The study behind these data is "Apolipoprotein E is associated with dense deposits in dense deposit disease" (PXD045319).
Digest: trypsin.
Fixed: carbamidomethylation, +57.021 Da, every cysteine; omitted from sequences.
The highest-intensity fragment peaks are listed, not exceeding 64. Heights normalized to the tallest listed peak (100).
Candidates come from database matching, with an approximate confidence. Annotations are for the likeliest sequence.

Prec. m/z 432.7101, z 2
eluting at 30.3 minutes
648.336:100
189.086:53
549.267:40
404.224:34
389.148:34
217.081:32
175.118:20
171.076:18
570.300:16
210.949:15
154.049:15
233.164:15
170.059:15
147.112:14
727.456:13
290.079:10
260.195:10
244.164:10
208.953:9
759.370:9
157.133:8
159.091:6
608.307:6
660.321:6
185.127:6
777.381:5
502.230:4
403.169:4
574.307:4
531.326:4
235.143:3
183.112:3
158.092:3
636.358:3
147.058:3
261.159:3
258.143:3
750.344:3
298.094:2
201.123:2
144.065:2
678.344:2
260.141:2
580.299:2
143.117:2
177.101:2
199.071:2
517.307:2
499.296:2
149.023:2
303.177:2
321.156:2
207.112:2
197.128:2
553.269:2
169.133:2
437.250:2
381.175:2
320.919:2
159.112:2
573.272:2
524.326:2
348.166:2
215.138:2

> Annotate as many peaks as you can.
- y1, 147.112
- y2, 260.195
- y5, 648.336
- y6, 777.381
- b2, 217.081
- y6-H2O, 759.370
- b2-H2O, 199.071
- a2, 189.086
- internal MEQ, 389.148
- internal MEQL, 502.230

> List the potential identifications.
SEMEQLK
Confidence: 90%
Next best: none

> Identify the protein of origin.
SHC SH2 domain-binding protein 1 (SHCBP1, Q8NEM2), residues 290 to 296 (shared; other genes: 2).

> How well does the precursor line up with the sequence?
The theoretical m/z is 432.7102, which gives an error of -0.3 ppm.

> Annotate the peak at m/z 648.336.
Peak m/z 648.336 -> y5: the last 5 residues (MEQLK), charge 1+.

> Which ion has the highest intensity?
What appears at m/z 648.336 is y5, namely the last 5 residues (MEQLK), charge 1+.